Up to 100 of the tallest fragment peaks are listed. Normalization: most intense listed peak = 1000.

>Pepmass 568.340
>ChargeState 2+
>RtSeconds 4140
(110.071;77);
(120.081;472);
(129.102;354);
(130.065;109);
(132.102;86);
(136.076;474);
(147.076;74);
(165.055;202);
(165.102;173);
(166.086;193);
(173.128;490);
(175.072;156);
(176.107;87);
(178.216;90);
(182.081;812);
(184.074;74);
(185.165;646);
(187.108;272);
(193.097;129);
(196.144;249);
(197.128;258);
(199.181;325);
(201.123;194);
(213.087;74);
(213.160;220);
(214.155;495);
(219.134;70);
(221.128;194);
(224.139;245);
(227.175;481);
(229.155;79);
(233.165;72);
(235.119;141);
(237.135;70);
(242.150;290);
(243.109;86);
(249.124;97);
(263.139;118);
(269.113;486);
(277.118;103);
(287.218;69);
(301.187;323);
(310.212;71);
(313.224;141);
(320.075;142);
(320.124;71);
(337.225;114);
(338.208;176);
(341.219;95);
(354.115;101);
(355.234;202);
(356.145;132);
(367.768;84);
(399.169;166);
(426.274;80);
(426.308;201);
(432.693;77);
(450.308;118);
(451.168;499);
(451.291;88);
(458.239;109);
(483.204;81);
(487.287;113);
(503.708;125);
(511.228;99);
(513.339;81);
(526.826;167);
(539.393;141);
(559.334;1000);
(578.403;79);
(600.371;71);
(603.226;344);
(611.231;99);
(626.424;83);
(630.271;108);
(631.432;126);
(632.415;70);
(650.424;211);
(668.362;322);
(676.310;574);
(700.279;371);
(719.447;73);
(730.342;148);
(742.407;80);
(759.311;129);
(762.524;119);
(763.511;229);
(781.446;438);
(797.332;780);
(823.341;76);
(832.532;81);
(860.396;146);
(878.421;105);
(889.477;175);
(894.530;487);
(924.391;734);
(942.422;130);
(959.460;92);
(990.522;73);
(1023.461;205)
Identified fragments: 182.081: y1+; 269.113: y2+; 356.145: y3+; 668.362: y6+; 781.446: y7+; 894.530: y8+; 242.150: b2+; 355.234: b3+; 224.139: b2-H2O+; 337.225: b3-H2O+; 338.208: b3-NH3+; 450.308: b4-H2O+; 451.291: b4-NH3+; 578.403: b5-H2O+; 650.424: b6-NH3+; 762.524: b7-H2O+; 763.511: b7-NH3+; 214.155: a2+; 559.334: precursor-H2O++; 313.224: int. LKA; 426.308: int. ILKA; 136.076: imm. Y
Rank 1: QLILKAISSY 99%
Share of listed intensity explained: 33%
Cleavages seen: 6 of 9
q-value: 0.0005
From protein: Core histone macro-H2A.1 (MACROH2A1, O75367)
Protein positions: 325-334

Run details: The sample was prepared from Homo sapiens. Sample details: extract: HLA-I bound peptides (immunoprecipitation). No protease was added before measurement. These are HCD spectra acquired on Orbitrap Fusion Lumos.